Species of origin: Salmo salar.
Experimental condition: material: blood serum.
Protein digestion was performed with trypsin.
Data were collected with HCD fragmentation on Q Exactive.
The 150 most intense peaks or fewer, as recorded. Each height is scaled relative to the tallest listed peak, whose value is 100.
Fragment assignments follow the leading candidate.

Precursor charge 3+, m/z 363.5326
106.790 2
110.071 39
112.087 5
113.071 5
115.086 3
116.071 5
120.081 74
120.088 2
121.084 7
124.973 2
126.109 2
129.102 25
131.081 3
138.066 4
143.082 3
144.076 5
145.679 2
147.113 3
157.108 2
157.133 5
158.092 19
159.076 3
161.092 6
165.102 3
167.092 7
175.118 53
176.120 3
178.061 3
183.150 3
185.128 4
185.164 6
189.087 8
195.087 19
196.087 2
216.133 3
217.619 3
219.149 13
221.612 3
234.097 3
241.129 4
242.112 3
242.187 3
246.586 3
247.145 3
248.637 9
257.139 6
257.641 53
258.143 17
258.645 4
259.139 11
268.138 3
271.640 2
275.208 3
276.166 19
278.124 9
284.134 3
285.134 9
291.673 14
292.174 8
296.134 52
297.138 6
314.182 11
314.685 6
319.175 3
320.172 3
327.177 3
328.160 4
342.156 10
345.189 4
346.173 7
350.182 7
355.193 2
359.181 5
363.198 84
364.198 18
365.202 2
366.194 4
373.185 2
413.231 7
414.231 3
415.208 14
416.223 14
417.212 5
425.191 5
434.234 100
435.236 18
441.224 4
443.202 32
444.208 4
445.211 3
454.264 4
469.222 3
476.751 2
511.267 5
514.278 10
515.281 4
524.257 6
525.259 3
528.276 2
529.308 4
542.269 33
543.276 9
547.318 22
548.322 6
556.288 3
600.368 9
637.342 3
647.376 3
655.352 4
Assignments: 175.118: y1 +R, 276.166: y2 +T, 434.234: y4 +AS, 217.619: y4^2, 547.318: y5 +L, 159.076: b2 +TG, 296.134: b3 +H, 443.202: b4 +F, 542.269: b5 +V, 271.640: b5^2, 655.352: b6 +L, 157.108: y1-18, 158.092: y1-17, 259.139: y2-17, 345.189: y3-18, 346.173: y3-17, 416.223: y4-18, 417.212: y4-17, 529.308: y5-18, 278.124: b3-18, 425.191: b4-18, 524.257: b5-18, 637.342: b6-18, 319.175: b6-18^2, 131.081: a2, 268.138: a3, 415.208: a4, 514.278: a5, 157.133: internal-LA-28, 161.092: internal-ST-28, 167.092: internal-GH-28, 185.128: internal-LA, 189.087: internal-ST, 195.087: internal-GH, 219.149: internal-FV-28, 247.145: internal-FV, 257.139: internal-HF-28, 285.134: internal-HF, 342.156: internal-GHF, 441.224: internal-GHFV, 110.071: Imm-H, 112.087: Imm-R-17, 120.081: Imm-F, 121.084: Imm-F+i, 176.120: y1+i, 297.138: b3+i, 435.236: y4+i, 444.208: b4+i, 515.281: a5+i, 525.259: b5-18+i, 543.276: b5+i, 548.322: y5+i
Sequences that fit:
1. TGHFVLASTR, probability 0.99
Error: -1.3 ppm
Intensity explained: 64%
Bond coverage: 7 of 9
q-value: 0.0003
Protein: NAD(P)(+)--arginine ADP-ribosyltransferase (LOC106602776, A0A1S3RFN6)
Taxon: Salmo salar
Measured neutral mass: 1087.576 Da
Residues the ladder does not order: T1-G2, A7-S8